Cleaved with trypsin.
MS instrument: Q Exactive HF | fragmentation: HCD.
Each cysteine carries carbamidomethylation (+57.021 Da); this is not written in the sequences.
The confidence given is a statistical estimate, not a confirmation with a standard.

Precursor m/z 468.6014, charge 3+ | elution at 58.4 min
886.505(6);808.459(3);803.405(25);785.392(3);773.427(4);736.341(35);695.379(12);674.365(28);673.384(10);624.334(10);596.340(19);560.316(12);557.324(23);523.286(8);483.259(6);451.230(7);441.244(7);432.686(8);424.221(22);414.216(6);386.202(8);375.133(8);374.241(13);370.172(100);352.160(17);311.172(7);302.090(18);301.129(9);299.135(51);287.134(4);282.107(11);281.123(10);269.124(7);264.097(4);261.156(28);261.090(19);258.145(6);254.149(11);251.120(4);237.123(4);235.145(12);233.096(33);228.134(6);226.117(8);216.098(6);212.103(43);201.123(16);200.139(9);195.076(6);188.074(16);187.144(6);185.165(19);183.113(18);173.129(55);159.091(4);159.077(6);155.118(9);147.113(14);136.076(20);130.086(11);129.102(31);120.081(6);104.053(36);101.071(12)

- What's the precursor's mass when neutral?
  The calculation (m/z − 1.00728) × 3 returns 1402.782 Da.

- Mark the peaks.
  147.11 (y1), 424.22 (y4), 523.29 (y5), 624.33 (y6), 695.38 (y7), 808.46 (y8), 200.14 (b2), 386.20 (b4), 483.26 (b5), 596.34 (b6), 129.10 (y1-H2O), 130.09 (y1-NH3), 183.11 (b2-NH3), 120.08 (b3-H2O++), 136.08 (imm(Y))

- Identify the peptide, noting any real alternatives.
  AKGEPIIATVGGYK
How sure: 99%
Probable co-eluting peptide: MENWLNK/2 at m/z 467.73, with 261.09 (b2), 261.16 (y2), 374.24 (y3), 375.13 (b3), 560.32 (y4), 674.37 (y5), 803.41 (y6)